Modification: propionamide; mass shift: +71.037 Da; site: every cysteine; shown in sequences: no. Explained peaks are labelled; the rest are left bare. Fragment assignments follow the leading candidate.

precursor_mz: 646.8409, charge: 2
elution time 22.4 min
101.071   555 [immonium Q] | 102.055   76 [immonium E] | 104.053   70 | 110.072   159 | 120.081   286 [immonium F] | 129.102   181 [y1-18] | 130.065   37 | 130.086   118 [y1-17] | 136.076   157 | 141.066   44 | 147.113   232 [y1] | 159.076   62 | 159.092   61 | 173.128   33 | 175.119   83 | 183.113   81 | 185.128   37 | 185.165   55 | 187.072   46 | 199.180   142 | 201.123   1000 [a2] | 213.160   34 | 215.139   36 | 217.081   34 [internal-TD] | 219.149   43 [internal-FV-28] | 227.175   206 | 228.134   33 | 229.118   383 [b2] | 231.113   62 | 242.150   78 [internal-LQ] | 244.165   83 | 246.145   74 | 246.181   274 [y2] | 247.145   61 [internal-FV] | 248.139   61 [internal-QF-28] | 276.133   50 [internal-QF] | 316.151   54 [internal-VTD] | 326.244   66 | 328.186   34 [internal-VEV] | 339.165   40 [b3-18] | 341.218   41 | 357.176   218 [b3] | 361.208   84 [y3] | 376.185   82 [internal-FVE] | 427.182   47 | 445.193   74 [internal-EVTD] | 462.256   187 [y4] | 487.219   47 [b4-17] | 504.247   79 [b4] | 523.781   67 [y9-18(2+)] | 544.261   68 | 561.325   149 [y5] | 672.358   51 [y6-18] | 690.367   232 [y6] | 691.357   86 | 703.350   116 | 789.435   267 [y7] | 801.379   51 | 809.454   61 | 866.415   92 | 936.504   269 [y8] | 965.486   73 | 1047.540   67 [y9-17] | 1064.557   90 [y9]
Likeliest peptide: DLQFVEVTDVK (99%)
Elemental formula: C58H93N13O20; Calculated mass: 1291.6660 Da; Intensity explained: 71%; Backbone bonds with an ion: 9 of 10; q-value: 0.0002; Protein: Fibronectin (FN1, P02751); Protein positions: 912-922; Protein's organism: Homo sapiens; Neutral mass: 1291.667 Da; Stretches of unproven order: D1-L2

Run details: Sample source (organism): Homo sapiens. The sample: material: cerebral thrombus; clinical group: acute ischemic stroke with large vessel occlusion; treatment: mechanical thrombectomy; extract: gel portion 130-40 kDa, in-gel tryptic digest. The protease here was trypsin. Spectra were acquired by HCD fragmentation; the instrument was Q Exactive.